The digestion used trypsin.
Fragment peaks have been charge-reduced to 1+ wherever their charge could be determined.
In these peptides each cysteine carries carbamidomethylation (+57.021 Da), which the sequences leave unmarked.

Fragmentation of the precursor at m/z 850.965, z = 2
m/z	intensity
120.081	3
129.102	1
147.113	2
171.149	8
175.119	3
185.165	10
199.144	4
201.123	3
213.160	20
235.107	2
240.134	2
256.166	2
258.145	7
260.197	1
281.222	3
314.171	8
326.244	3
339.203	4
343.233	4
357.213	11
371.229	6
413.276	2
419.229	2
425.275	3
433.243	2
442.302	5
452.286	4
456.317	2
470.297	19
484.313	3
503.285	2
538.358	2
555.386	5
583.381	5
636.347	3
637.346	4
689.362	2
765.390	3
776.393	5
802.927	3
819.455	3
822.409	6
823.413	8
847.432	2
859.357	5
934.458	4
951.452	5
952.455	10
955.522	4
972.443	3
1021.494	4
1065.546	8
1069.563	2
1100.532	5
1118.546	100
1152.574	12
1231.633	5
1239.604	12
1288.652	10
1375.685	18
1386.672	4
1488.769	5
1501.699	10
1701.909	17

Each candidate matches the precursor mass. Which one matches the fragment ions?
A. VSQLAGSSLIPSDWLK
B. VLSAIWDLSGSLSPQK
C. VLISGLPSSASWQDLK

Final answer: C, VLISGLPSSASWQDLK. Number of matched b and y ions: 3 for A, 5 for B and 18 for C.

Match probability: 99%
Fragment assignments: 1118.546 = y_10 | 213.160 = b_2 | 470.297 = b_5 | 1375.685 = y_13 | 357.213 = y_3-H2O | 1288.652 = y_12 | 185.165 = a_2 | 258.145 = int ISG | 371.229 = int LISG | 1488.769 = y_14 | 442.302 = a_5 | 1100.532 = y_10-H2O | 583.381 = b_6 | 1231.633 = y_11 | 555.386 = a_6 | 776.393 = y_6 | 1021.494 = y_9 | 934.458 = y_8 | 452.286 = b_5-H2O | 326.244 = b_3 | 201.123 = int IS | 240.134 = int ISG-H2O | 847.432 = y_7 | 503.285 = y_4 | 689.362 = y_5 | 147.113 = y_1 | 413.276 = b_4 | 129.102 = y_1-H2O | 260.197 = y_2